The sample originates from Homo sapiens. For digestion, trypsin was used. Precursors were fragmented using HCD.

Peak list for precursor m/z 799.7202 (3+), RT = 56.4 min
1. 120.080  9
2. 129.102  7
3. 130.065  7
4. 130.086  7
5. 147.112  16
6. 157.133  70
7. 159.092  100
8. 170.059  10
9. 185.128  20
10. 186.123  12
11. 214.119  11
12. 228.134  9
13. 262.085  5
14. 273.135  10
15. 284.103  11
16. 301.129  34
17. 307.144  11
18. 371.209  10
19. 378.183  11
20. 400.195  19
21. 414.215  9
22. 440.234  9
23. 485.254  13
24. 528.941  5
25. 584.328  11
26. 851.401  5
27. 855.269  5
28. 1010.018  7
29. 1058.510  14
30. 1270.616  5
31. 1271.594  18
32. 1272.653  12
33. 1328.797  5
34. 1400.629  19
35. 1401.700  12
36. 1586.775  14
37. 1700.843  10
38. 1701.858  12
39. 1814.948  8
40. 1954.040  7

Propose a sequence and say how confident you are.
  AIWNVINWENVTERYMAC[Carbamidomethyl]K: 0.99

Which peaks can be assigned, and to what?
y1-H2O 129.10
y1-NH3 130.09
y1 147.11
a2 157.13
immonium W 159.09
b2 185.13
internal NV-CO 186.12
internal NV 214.12
internal IN 228.13
internal WN-CO 273.14
internal WN 301.13
y2 307.14
b3 371.21
y3 378.18
internal IWN 414.22
b4 485.25
b5 584.33
y10 1271.59
y11 1400.63

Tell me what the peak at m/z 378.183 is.
It is y3 at m/z 378.183: the last 3 residues (ACK), charge 1+.

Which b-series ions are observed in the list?
b2, b3, b4 and b5.